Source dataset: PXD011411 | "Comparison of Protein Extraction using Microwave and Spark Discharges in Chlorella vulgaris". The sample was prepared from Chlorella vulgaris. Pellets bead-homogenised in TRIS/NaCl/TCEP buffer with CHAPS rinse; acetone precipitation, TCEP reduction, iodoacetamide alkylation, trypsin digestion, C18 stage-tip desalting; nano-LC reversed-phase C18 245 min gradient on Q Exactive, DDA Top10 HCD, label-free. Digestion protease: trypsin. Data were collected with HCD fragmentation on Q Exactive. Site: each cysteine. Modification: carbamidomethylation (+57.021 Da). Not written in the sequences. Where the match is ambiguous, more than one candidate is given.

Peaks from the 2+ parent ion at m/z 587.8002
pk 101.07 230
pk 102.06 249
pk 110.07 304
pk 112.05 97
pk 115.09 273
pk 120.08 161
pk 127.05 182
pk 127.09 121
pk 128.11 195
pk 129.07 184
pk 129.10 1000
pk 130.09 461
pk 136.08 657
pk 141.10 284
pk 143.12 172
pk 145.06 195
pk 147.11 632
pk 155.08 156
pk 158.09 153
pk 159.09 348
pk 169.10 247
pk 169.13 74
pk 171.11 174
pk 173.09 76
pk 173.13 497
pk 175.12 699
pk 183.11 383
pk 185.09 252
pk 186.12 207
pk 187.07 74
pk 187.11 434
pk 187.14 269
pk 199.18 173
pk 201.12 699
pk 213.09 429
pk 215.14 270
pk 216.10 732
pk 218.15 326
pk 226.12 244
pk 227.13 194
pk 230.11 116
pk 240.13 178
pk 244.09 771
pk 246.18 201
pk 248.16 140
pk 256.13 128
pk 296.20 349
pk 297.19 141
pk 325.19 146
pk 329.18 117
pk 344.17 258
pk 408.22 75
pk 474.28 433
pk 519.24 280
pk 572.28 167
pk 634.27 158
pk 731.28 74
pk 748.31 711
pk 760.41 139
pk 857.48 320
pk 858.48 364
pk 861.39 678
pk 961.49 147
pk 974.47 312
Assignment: VTILNDGDEAK - 0.99
Formula: C49H83N13O20 | Precursor error: -1.6 ppm | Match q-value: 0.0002 | Protein's organism: Chlorella vulgaris | Precursor neutral mass: 1173.586 Da | Order not fixed by the main ion series: V1-T2, G7-E9
Fragment annotation:
* 102.06 = imm. E
* 129.10 = y1-H2O+
* 130.09 = y1-NH3+
* 147.11 = y1+
* 173.13 = a2+
* 183.11 = b2-H2O+
* 201.12 = b2+
* 218.15 = y2+
* 296.20 = b3-H2O+
* 329.18 = y3-H2O+
* 519.24 = y5+
* 634.27 = y6+
* 731.28 = y7-NH3+
* 748.31 = y7+
* 861.39 = y8+
* 974.47 = y9+